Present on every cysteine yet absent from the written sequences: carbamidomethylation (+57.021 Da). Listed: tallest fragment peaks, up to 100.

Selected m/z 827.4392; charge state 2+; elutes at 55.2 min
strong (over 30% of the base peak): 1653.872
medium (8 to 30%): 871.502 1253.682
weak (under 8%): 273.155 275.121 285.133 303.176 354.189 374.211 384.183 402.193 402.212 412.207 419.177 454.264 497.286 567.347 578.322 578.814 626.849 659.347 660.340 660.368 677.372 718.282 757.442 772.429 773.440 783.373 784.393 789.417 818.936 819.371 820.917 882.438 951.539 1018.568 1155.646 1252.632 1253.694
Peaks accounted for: 1653.87 [p], 871.50 [y9], 818.94 [p-NH3++], 626.85 [y12++], 402.19 [b4], 677.37 [y13++], 303.18 [y3], 659.35 [y7], 578.32 [y11++], 882.44 [b8], 497.29 [int HFVI], 772.43 [y8], 384.18 [b4-H2O], 273.16 [a3], 1155.65 [y11], 1018.57 [y10], 1252.63 [b12], 783.37 [b7]
Candidates, best first: {"SNVTPHFVIGAEVGAR": "99%"}
Modifications: none
Elemental formula: C73H116N22O22
Calculated mass: 1652.8635 Da
Precursor error: +0.2 ppm
Intensity explained: 71%
Cleavages seen: 9 of 15
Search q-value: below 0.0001
From protein: DUF6089 domain-containing protein (SAMN05444388_101220, A0A1M5G1Z7)
Residues: 163-178
Protein's organism: Flavobacterium johnsoniae
Measured neutral mass: 1652.864 Da
Residues whose order the peaks leave open: S1-V3, G10-E12, G14-R16

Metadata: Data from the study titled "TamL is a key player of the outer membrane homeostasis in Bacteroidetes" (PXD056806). The origin of the sample is Flavobacterium johnsoniae. Sample details: medium: CYE medium. The proteins were cleaved with trypsin. The spectra were recorded on timsTOF Pro.